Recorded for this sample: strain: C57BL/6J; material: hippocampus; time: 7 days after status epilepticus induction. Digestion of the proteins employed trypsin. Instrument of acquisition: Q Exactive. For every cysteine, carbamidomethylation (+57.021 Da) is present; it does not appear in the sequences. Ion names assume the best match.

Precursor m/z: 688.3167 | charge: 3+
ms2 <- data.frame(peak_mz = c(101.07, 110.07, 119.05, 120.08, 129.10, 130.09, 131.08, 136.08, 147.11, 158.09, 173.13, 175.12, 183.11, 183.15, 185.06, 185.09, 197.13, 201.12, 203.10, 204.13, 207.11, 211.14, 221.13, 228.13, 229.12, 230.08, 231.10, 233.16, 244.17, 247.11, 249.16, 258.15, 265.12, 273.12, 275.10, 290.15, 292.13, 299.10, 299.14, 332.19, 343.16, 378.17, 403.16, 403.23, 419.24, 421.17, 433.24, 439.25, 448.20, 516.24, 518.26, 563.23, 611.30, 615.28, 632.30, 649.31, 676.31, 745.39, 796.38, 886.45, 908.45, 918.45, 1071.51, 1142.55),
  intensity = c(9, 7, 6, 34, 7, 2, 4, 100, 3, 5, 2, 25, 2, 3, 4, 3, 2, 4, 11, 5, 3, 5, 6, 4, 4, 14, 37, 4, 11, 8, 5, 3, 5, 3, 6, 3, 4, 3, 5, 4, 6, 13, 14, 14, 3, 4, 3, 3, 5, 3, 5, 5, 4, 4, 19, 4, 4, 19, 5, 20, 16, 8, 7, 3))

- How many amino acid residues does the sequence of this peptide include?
  Number of residues: 17.

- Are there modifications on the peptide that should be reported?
  No, nothing to report.

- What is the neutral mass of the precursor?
  2061.928 Da, calculated as (m/z − 1.00728) × 3.

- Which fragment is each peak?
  {"101.07": "imm Q", "136.08": "imm Y", "158.09": "y1-NH3", "175.12": "y1", "201.12": "internal-DL-CO", "228.13": "internal-LN", "229.12": "internal-DL", "230.08": "internal-ND", "265.12": "a2", "273.12": "y2-NH3", "275.10": "b2-H2O", "290.15": "y2", "292.13": "internal-YQ", "343.16": "internal-LND", "403.16": "b3-H2O", "403.23": "y3", "421.17": "b3", "516.24": "b4-H2O", "518.26": "y4", "615.28": "y5-NH3", "632.30": "y5", "745.39": "y6", "908.45": "y7", "1071.51": "y8", "1142.55": "y9"}

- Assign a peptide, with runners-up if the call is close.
  EYQLNDSAAYYLNDLDR - near certain, 99%
Likely interfering peptide: TEFIPLLDGDEK, charge 2, m/z 688.85; its peaks: y1 147.11, b2 231.10, b3 378.17, y4 448.20, y5 563.23, y6 676.31, y8 886.45